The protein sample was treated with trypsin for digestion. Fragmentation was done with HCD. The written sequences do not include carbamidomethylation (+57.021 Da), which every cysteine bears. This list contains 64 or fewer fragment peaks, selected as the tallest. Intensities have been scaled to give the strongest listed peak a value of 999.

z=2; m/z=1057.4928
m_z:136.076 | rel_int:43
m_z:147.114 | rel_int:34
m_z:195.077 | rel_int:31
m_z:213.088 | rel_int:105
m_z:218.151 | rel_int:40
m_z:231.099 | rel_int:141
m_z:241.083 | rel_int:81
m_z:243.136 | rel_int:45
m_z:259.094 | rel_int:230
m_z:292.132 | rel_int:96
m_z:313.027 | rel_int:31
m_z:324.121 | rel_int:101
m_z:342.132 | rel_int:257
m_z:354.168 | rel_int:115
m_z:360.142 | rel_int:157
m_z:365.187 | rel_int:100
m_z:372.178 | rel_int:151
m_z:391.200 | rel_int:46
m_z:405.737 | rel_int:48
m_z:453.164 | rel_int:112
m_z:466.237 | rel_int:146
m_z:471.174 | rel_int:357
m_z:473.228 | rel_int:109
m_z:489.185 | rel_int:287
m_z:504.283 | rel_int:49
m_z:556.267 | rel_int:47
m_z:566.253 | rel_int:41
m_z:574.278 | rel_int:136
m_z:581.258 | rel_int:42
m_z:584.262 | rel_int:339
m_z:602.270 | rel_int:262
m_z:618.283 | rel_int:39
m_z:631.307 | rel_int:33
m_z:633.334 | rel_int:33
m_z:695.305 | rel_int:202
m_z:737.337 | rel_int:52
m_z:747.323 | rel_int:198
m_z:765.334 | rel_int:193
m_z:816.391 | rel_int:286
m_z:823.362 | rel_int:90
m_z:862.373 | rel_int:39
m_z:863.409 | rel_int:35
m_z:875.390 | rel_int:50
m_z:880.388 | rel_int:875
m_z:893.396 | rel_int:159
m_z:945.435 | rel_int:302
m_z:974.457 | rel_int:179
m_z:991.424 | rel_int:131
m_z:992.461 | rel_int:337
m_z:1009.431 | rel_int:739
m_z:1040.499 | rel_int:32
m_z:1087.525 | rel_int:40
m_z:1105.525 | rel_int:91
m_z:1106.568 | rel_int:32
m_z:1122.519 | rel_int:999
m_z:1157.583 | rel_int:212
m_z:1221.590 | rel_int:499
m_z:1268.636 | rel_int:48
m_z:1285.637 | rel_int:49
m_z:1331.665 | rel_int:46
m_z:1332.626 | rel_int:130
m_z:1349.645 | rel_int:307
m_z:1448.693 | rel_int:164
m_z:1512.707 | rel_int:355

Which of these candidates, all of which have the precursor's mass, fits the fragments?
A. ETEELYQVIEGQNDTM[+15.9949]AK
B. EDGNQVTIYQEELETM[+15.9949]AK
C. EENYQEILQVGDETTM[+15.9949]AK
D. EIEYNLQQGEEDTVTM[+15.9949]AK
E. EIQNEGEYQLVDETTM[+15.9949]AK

A = ETEELYQVIEGQNDTM[+15.9949]AK. Per candidate, the matched b and y ions number 20 for A, 4 for B, 5 for C, 6 for D and 5 for E.

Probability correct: 0.99
Marked peaks:
147.114  y(1)
218.151  y(2)
365.187  y(3)
466.237  y(4)
581.258  y(5)
695.305  y(6)
823.362  y(7)
880.388  y(8)
1009.431  y(9)
1122.519  y(10)
1221.590  y(11)
1349.645  y(12)
1512.707  y(13)
231.099  b(2)
360.142  b(3)
489.185  b(4)
602.270  b(5)
765.334  b(6)
893.396  b(7)
992.461  b(8)
631.307  y(6)-CH4SO
816.391  y(8)-CH4SO
862.373  y(8)-H2O
945.435  y(9)-CH4SO
991.424  y(9)-H2O
1157.583  y(11)-CH4SO
1285.637  y(12)-CH4SO
1332.626  y(12)-NH3
213.088  b(2)-H2O
342.132  b(3)-H2O
471.174  b(4)-H2O
584.262  b(5)-H2O
747.323  b(6)-H2O
875.390  b(7)-H2O
974.457  b(8)-H2O
574.278  a(5)
737.337  a(6)
241.083  int(EE-H2O)
243.136  int(EL)
259.094  int(EE)
292.132  int(YQ)
354.168  int(EEL-H2O)
372.178  int(EEL)
391.200  int(YQV)
473.228  int(TEEL)
504.283  int(LYQV)
136.076  imm(Y)